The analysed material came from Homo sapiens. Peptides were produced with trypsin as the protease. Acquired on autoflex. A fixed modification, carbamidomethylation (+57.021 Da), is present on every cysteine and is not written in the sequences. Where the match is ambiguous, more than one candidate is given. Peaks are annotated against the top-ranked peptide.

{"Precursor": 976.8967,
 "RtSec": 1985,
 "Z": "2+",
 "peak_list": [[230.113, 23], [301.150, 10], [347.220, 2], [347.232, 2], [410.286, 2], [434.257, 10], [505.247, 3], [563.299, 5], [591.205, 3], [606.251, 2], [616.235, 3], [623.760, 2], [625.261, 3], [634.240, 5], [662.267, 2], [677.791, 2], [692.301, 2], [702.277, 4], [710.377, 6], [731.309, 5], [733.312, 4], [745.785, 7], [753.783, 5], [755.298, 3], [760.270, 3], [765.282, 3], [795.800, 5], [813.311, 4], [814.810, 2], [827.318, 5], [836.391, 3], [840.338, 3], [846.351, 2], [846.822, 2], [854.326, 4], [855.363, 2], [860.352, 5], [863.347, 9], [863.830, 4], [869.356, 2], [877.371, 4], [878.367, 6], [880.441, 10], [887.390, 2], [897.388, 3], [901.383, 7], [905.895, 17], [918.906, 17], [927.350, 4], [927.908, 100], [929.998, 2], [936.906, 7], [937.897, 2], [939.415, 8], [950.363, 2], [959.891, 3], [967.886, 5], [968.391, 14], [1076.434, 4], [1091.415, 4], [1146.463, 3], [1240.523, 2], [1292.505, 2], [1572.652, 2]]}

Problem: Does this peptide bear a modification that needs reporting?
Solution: Yes: phosphorylation on S10.

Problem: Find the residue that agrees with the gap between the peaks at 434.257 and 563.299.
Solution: Difference 129.042, in line with glutamate (E) (residue mass 129.043).

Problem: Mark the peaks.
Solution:
y3 +LSK 347.232
y4 +S 434.257
y5 +E 563.299
y6 +F 710.377
y7 +S[Phospho] 877.371
b6 731.309
b7 +E 860.352
b9 +DT 1076.434
b12^2 +S[Phospho]FE 760.270
y8-H3PO4 880.441
b11-H3PO4 1292.505
parent-H3PO4^2 927.908
parent-H2O^2 967.886
parent-NH3^2 968.391

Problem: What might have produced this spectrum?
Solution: GLCRDEEDTS[Phospho]FESLSK (confidence 98%)

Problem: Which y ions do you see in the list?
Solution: y3, y4, y5, y6 and y7.

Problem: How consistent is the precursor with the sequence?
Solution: The deviation from the calculated m/z of 976.9008 is -4.2 ppm.

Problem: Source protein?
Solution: TRAF family member-associated NF-kappa-B activator (TANK, Q92844), residues 216 to 231.